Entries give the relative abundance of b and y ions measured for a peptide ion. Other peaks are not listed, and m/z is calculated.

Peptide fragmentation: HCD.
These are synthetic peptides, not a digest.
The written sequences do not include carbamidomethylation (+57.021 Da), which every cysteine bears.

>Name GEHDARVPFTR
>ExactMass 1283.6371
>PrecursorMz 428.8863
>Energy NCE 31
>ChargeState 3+
        mz       Int.        ion
   175.119          9         y1
   187.071          7         b2
   260.648          8     y4(2+)
   276.167          3         y2
   310.182          1     y5(2+)
   324.130          7         b3
   333.651         12     b6(2+)
   383.186          4     b7(2+)
   388.232          2     y6(2+)
   423.235          7         y3
   423.751        100     y7(2+)
   431.712          1     b8(2+)
   439.157         12         b4
   481.264         73     y8(2+)
   505.246          1     b9(2+)
   520.288         28         y4
   549.794         65     y9(2+)
   614.315          1    y10(2+)
   619.356          6         y5
   666.295          1         b6

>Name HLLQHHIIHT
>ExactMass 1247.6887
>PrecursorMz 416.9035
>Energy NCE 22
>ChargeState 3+
        mz       Int.        ion
   120.066         62         y1
   251.150         54         b2
   257.124         31         y2
   310.679        100     y5(2+)
   315.180         27     b5(2+)
   364.234         16         b3
   370.208         30         y3
   379.209         23     y6(2+)
   383.709         71     b6(2+)
   440.251         55     b7(2+)
   483.293         50         y4
   492.293         33         b4
   496.793         85     b8(2+)
   499.780         95     y8(2+)
   556.322         74     y9(2+)
   565.323         80     b9(2+)
   620.352         33         y5
   629.352         73         b5
   757.410         10         y6
   992.579         11         b8

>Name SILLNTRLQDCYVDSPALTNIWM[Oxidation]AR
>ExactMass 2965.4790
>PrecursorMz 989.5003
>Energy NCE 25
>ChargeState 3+
        mz       Int.        ion
   175.119         13         y1
   201.123         18         b2
   246.156         13         y2
   314.207         31         b3
   393.191         14         y3
   427.292          7         b4
   579.271         48         y4
   594.813         87    y10(2+)
   638.329         29    y11(2+)
   657.845         15    b11(2+)
   692.355         14         y5
   739.377         15    b12(2+)
   788.911         11    b13(2+)
   798.483         14         b7
   806.398         28         y6
   846.425         17    b14(2+)
   889.941         22    b15(2+)
   907.445         79         y7
   911.567         14         b8
  1020.530         34         y8
  1039.626         26         b9
  1091.567         17         y9
  1154.653         15        b10
  1188.619        100        y10
  1194.615         18    b21(2+)
  1270.605         15    y21(2+)
  1275.651         21        y11
  1314.683         15        b11
  1390.678         48        y12
  1477.747         17        b12
  1489.747         11        y13
  1576.815         20        b13
  1691.842         17        b14
  1778.874         23        b15

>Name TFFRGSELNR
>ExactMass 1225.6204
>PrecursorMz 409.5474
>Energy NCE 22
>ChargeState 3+
        mz       Int.        ion
   175.119          1         y1
   201.627          1     y3(2+)
   249.123          5         b2
   276.650          1     b4(2+)
   289.162          1         y2
   348.677          1     b6(2+)
   402.246          3         y3
   413.198          1     b7(2+)
   416.225          2     y7(2+)
   489.759        100     y8(2+)
   531.289          1         y4
   563.294         31     y9(2+)
   609.314          1         b5
   618.321          1         y5
   675.342          1         y6
   696.346          1         b6
   825.389          1         b7

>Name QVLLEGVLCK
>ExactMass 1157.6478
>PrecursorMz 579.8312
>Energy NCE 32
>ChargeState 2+
        mz       Int.        ion
   147.113         62         y1
   228.134         81         b2
   307.143         88         y2
   341.218         31         b3
   353.184          7     y6(2+)
   409.726         10     y7(2+)
   420.228         55         y3
   519.296          7         y4
   576.317        100         y5
   705.360         98         y6
   818.444         59         y7
   931.528         88         y8

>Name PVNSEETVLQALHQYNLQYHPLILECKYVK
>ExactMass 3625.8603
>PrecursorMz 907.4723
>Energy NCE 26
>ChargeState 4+
        mz       Int.        ion
   147.113         12         y1
   197.128        100         b2
   246.181         14         y2
   311.171         55         b3
   398.203         14         b4
   409.245         18         y3
   527.246         21         b5
   631.862         30    y10(2+)
   656.289         11         b6
   697.370          9         y5
   700.392          8    y11(2+)
   709.867          9    b13(2+)
   757.336         10         b7
   773.897          9    b14(2+)
   781.924          9    y12(2+)
   782.740         16    y18(3+)
   789.057         20    b20(3+)
   820.435          7    y19(3+)
   821.408          8    b21(3+)
   826.413          9         y6
   855.428          8    b15(2+)
   856.405         14         b8
   886.800          6    y21(3+)
   912.450          8    b16(2+)
   924.495         12    y22(3+)
   934.492          5    b24(3+)
   939.497         13         y7
   957.518          5    y23(3+)
   969.489         13         b9
   991.200         10    y24(3+)
  1033.021          6    b18(2+)
  1034.214         15    y25(3+)
  1041.048         11    y16(2+)
  1052.581          9         y8
  1073.548          6    b27(3+)
  1077.229          8    y26(3+)
  1097.547          8        b10
  1105.077         17    y17(2+)
  1106.239         13    y27(3+)
  1114.553          9    b19(2+)
  1144.254         65    y28(3+)
  1173.607         27    y18(2+)
  1177.276         10    y29(3+)
  1230.149         10    y19(2+)
  1262.718         54        y10
  1265.667         13    y20(2+)

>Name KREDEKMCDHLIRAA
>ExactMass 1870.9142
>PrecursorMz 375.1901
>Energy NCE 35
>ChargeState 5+
        mz       Int.        ion
   161.092          3         y2
   207.627          1     b3(2+)
   215.642          1     y4(2+)
   265.140          3     b4(2+)
   272.184          4     y5(2+)
   285.203          1         b2
   317.193         41         y3
   329.661          2     b5(2+)
   340.714         12     y6(2+)
   362.844          1     y9(3+)
   393.709          2     b6(2+)
   398.227          4     y7(2+)
   405.543          1    y10(3+)
   414.246          2         b3
   430.277        100         y4
   443.861          1    b10(3+)
   448.557          1    y11(3+)
   459.229          2     b7(2+)
   478.243         16     y8(2+)
   486.899          1    y12(3+)
   519.250          1    b12(3+)
   529.273          5         b4
   539.244          1     b8(2+)
   543.361         34         y5
   543.763         13     y9(2+)
   596.758          1     b9(2+)
   607.810          2    y10(2+)
   658.315          7         b5
   665.287          1    b10(2+)
   680.420          6         y6
   786.410          1         b6
   795.447          3         y7
   955.478          2         y8

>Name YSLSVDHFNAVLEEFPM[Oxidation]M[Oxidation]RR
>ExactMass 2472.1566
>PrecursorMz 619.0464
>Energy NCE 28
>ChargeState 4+
        mz       Int.        ion
   175.119          9         y1
   251.103         33         b2
   435.210         14     y6(2+)
   451.219          4         b4
   564.252          9     y8(2+)
   603.624         12    y14(3+)
   620.794         27     y9(2+)
   641.966         16    y15(3+)
   670.328          7    y10(2+)
   674.989         18    y16(3+)
   704.000         85    y17(3+)
   705.847          7    y11(2+)
   741.694        100    y18(3+)
   762.869         14    y12(2+)
   770.705         89    y19(3+)
   962.446         12    y15(2+)

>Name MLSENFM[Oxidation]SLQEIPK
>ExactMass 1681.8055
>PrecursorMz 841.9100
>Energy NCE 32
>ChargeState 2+
        mz       Int.        ion
   147.113         11         y1
   244.166        100         y2
   245.132         25         b2
   332.164         11         b3
   357.250         12         y3
   461.206          2         b4
   486.292          8         y4
   554.789          2     y9(2+)
   575.249          2         b5
   611.810          1    y10(2+)
   614.351         10         y5
   722.318          4         b6
   727.435          5         y6
   814.467         16         y7
   956.385          1         b8
   961.502         14         y8
  1069.469          1         b9
  1108.571          8         y9
  1222.614          9        y10
  1326.570          2        b11
  1351.656          3        y11
  1438.688          9        y12

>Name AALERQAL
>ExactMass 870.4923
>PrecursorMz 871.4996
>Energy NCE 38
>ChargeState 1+
        mz       Int.        ion
   132.102         14         y1
   143.081         21         b2
   256.166         70         b3
   331.198         11         y3
   385.208         30         b4
   487.299         45         y4
   541.309        100         b5
   616.341         11         y5
   669.368         19         b6
   729.425          5         y6
   740.405         15         b7

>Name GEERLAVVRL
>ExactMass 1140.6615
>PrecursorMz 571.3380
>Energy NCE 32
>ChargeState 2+
        mz       Int.        ion
   132.102          2         y1
   187.071          7         b2
   288.203          3         y2
   316.114          1         b3
   328.672          1     b6(2+)
   378.206          1     b7(2+)
   387.271          4         y3
   413.785         16     y7(2+)
   472.215          5         b4
   478.306        100     y8(2+)
   486.340          5         y4
   505.791         20     b9(2+)
   557.377         16         y5
   585.299          2         b5
   656.336          6         b6
   670.461         15         y6
   755.405         15         b7
   854.473         14         b8

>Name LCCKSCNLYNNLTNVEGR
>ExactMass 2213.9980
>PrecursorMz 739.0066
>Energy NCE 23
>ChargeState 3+
        mz       Int.        ion
   232.140         11         y2
   274.122         12         b2
   338.175          4     y6(2+)
   361.183         14         y3
   394.717          4     y7(2+)
   460.251          4         y4
   462.180          5     b7(2+)
   508.760          5     y9(2+)
   518.722         22     b8(2+)
   574.294         23         y5
   590.291         11    y10(2+)
   600.254         21     b9(2+)
   657.275         16    b10(2+)
   675.342        100         y6
   714.297         33    b11(2+)
   770.839         44    b12(2+)
   788.426         28         y7
   827.386         17    y14(2+)
   878.384          5    b14(2+)
   902.469         29         y8
   923.353          4         b7
   927.918          3    b15(2+)
   971.449         27    y16(2+)
   992.440          3    b16(2+)
  1016.512         47         y9
  1036.437         22         b8
  1051.464          4    y17(2+)
  1179.575         16        y10
  1199.501          9         b9